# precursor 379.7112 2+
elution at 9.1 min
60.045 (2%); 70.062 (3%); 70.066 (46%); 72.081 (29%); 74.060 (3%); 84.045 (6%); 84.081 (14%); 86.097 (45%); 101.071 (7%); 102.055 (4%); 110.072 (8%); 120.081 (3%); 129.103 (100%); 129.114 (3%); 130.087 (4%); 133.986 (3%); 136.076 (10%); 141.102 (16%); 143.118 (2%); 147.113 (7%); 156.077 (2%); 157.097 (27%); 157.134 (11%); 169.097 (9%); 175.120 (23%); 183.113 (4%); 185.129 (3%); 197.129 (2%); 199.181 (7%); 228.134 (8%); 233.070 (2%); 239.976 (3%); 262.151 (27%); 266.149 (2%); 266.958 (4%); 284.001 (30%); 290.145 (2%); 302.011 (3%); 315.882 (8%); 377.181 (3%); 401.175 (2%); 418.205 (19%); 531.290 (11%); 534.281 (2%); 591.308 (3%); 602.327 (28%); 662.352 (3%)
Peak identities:
175.120 → y1 +R
290.145 → y2 +D
418.205 → y3 +Q
531.290 → y4 +L
266.149 → y4++
602.327 → y5 +A
157.097 → b2 +GV
228.134 → b3 +A
401.175 → y3-NH3
129.103 → a2
157.134 → internal AL-CO
185.129 → internal AL
72.081 → imm V
84.045 → imm Q-NH3
86.097 → imm L/I
101.071 → imm Q
129.114 → imm R
Interpretation: GVALQDR
Assignment confidence: very likely, 95%
Elemental formula: C31H55N11O11 | Monoisotopic mass: 757.4083 Da | Bonds covered: 5 of 6 | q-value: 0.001 | Protein match: Ubiquitin-like protein ISG15 (ISG15, P05161) | Residues: 51-57 | Observed mass: 757.408 Da

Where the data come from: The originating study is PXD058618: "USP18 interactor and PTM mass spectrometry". Organism of origin: Homo sapiens. Conditions of this sample: strain: HEK293T; material: cells (immunoprecipitate gel band); extract: anti-FLAG immunoprecipitation. Digestion was done with trypsin. Spectra were acquired by HCD fragmentation; the instrument was Q Exactive HF.